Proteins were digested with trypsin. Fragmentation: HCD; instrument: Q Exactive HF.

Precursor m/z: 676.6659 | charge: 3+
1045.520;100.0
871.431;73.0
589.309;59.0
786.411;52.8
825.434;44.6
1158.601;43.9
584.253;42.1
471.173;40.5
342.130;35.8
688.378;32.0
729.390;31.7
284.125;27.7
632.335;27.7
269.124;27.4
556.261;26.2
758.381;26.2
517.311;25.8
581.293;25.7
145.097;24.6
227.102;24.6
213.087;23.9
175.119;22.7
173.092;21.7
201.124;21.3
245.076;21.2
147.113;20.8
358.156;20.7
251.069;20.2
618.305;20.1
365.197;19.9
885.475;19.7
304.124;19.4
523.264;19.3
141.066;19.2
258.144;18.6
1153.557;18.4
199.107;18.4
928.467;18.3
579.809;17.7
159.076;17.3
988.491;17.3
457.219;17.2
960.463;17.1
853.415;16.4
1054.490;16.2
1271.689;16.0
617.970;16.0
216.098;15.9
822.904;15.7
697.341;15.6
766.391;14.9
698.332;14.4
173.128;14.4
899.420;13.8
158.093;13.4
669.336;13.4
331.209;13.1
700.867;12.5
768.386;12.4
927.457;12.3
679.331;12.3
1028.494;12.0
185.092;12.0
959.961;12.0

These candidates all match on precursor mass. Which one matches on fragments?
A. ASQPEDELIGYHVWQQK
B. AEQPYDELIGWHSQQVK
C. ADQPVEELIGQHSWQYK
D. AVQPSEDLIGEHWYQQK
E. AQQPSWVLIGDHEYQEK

Candidate A, ASQPEDELIGYHVWQQK.

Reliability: very strong
Explained peaks:
| m/z | ion |
|---|---|
| 141.066 | b2-H2O |
| 147.113 | y1 |
| 159.076 | b2 |
| 258.144 | y2-NH3 |
| 269.124 | b3-H2O |
| 342.130 | internal PED |
| 457.219 | internal GYHV |
| 471.173 | internal PEDE |
| 523.264 | y8^2 |
| 579.809 | y9^2 |
| 581.293 | y14^3 |
| 584.253 | internal PEDEL |
| 589.309 | y4 |
| 688.378 | y5 |
| 697.341 | internal PEDELI |
| 700.867 | y11^2 |
| 758.381 | y12^2 |
| 822.904 | y13^2 |
| 825.434 | y6 |
| 871.431 | y14^2 |
| 988.491 | y7 |
| 1028.494 | y8-NH3 |
| 1045.520 | y8 |
| 1158.601 | y9 |
| 1271.689 | y10 |